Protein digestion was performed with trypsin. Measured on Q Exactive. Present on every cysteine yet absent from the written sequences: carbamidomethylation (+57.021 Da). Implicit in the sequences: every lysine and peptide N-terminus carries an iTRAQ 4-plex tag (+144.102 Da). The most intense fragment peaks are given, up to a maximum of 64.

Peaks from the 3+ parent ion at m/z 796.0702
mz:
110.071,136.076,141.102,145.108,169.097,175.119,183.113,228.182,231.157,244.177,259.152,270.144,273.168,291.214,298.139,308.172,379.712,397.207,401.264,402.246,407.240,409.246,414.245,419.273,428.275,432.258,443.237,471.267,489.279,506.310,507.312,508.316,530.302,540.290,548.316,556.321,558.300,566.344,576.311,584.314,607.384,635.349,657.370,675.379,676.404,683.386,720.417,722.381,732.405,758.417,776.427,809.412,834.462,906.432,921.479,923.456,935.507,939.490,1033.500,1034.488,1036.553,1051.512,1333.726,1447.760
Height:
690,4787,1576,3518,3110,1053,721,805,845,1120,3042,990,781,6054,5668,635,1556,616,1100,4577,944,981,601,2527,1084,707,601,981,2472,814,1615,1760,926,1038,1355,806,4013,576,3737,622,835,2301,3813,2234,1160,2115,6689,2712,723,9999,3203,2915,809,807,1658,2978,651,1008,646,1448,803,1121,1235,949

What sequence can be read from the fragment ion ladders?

Taking the precursor at m/z 796.0702 with its charge of 3+, we get a neutral mass of 2385.189 Da.

Take water plus a proton (19.018) as the start and read the y series from the C-terminus:
y1 291.214: +272.196 = K(+144.10)
y2 419.273: +128.059 = Q
y3 548.316: +129.043 = E
y4 635.349: +87.033 = S
y5 722.381: +87.032 = S
y6 809.412: +87.031 = S
y7 923.456: +114.044 = N
y8 1051.512: +128.056 = Q
From the last y ion to the whole peptide (MH+): 1334.68 = a gap, not read here

b ions: N-terminus first, starting mass one proton (1.007):
b1 244.177: +243.170 = V with the terminal +144.10
b3 402.246: +158.069 = a gap (could be A + S, or G + T, in either order)
b4 489.279: +87.033 = S
b5 576.311: +87.032 = S
b6 675.379: +99.068 = V
b7 776.427: +101.048 = T
b8 939.490: +163.063 = Y

Across the two ladders, b 939.490 to the complement of y 1051.512: 396.20 = a gap, not read here

Putting the steps together: V<gap 158.069>SSVTY<gap 396.20>QNSSSEQK. This is not a full sequence.

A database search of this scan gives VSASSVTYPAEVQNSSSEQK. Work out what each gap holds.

SA accounts for the 158.069 gap (calc. 158.069).
PAEV accounts for the 396.20 gap (calc. 396.201).
The peptide's calculated mass is 2385.190 Da.

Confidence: firm, 99%
Ion assignments: immonium Y at 136.076 | int. PA-CO at 141.102 | whole tag at 145.108 | int. PA at 169.097 | b1 at 244.177 | y1 at 291.214 | int. PAE at 298.139 | int. PAEV at 397.207 | y2-H2O at 401.264 | b3 at 402.246 | y2 at 419.273 | b4-H2O at 471.267 | b4 at 489.279 | y3-H2O at 530.302 | y3 at 548.316 | b5-H2O at 558.300 | b5 at 576.311 | y4 at 635.349 | b6-H2O at 657.370 | b6 at 675.379 | y5 at 722.381 | b7-H2O at 758.417 | b7 at 776.427 | y6 at 809.412 | y7-NH3 at 906.432 | b8-H2O at 921.479 | y7 at 923.456 | b8 at 939.490 | y8-H2O at 1033.500 | y8-NH3 at 1034.488 | y8 at 1051.512